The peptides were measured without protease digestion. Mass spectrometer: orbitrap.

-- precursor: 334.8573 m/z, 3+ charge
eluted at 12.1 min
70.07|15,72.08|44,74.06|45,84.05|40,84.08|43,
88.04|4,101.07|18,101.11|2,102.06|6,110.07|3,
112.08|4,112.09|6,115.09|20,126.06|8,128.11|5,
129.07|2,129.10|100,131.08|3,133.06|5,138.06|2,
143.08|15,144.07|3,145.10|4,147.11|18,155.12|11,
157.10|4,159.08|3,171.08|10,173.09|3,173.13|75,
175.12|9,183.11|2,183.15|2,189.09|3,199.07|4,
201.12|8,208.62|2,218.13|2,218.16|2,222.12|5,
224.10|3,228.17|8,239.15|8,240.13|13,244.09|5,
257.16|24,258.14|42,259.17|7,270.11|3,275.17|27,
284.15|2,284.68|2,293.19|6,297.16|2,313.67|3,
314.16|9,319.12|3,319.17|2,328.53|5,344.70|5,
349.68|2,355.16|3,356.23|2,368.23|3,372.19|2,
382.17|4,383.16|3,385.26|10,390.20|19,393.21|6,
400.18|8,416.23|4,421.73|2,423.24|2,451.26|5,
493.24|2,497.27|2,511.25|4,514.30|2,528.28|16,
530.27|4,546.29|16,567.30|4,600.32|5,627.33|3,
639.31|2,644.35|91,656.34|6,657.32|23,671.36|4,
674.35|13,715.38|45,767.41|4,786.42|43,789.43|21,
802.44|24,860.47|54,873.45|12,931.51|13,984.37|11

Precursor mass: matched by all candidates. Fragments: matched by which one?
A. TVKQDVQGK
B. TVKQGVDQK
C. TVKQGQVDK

Best fit: B
Matched ions (b and y): 7 for A, 10 for B and 8 for C.

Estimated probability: 0.99
Peak annotations:
ion	m/z
y1-18	129.10
a2	173.13
y1^2	74.06
V immonium	72.08
K-17 immonium	84.08
y2-17	258.14
Q-17 immonium	84.05
y2	275.17
y2-18	257.16
y7	802.44
y6-17	657.32
y3	390.20
y1	147.11
Q immonium	101.07
y5-18	528.28
y5	546.29
y6	674.35
b2	201.12
int(QGVD)	400.18
y7-17^2	393.21
y6-18	656.34
y8^2	451.26
D immonium	88.04
b5	514.30
int(VKQ)	356.23
b2-18	183.11
y3-18	372.19
K immonium	101.11
b5-17	497.27